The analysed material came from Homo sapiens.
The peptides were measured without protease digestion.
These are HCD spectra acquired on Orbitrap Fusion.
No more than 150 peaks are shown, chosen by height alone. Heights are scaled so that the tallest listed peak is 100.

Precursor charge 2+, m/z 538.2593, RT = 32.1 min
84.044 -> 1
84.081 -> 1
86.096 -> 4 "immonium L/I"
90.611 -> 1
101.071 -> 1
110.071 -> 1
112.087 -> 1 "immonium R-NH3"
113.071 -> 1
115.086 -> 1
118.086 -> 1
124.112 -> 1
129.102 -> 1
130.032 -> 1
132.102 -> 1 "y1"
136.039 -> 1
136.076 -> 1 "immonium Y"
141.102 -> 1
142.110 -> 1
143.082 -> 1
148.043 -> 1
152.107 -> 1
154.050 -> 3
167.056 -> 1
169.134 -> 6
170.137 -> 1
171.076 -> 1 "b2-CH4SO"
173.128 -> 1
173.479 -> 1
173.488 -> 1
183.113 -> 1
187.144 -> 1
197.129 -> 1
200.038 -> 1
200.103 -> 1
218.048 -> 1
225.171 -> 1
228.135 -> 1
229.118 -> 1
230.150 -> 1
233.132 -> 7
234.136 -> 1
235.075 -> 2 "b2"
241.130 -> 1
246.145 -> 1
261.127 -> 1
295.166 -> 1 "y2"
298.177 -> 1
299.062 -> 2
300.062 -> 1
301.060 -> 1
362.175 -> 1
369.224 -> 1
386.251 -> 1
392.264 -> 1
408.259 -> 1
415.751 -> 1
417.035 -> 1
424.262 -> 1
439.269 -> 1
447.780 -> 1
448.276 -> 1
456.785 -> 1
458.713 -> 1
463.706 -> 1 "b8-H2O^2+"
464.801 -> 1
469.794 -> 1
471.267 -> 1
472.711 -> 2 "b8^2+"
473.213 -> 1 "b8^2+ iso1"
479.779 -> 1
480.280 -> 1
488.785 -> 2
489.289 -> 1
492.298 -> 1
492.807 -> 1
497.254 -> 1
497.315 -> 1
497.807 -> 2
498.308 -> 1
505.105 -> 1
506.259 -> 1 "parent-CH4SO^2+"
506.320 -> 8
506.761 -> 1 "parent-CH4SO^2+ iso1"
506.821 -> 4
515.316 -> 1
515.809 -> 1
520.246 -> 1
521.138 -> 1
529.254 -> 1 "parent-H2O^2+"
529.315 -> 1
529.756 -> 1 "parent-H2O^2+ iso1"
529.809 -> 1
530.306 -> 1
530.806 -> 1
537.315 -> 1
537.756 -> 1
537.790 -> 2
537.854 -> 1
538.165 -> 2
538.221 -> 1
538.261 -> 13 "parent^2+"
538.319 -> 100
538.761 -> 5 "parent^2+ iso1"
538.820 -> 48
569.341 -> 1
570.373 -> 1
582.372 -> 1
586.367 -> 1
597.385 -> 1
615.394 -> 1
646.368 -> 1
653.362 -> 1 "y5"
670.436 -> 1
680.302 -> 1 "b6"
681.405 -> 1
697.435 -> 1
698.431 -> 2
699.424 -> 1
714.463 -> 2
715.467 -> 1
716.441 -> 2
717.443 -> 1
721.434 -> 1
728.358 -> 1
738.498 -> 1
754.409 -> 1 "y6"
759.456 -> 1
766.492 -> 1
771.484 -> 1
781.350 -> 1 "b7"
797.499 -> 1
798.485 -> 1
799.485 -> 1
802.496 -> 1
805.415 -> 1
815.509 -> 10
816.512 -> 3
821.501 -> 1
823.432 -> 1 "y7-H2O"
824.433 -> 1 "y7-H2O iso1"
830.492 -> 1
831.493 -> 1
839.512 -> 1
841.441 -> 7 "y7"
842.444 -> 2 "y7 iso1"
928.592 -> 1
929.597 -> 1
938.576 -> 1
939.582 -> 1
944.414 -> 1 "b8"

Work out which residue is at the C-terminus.
L/I (leucine or isoleucine).

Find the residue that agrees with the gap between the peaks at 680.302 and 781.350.
Spacing 101.048 -> threonine (T), residue mass 101.048.

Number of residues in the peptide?
Number of residues: 9.

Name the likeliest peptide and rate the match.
{"SM[+15.9949]STTRTYI": "firm, 99%"}
Another precursor seems to contribute: M[+15.9949]ITKRLAQV, 2+, precursor 538.32. Ions: y1 118.09, y2 246.15, b2 261.13, b3 362.18, y5 586.37, b5 646.37, y6 714.46, b6 759.46, y7 815.51, b7 830.49, y8 928.59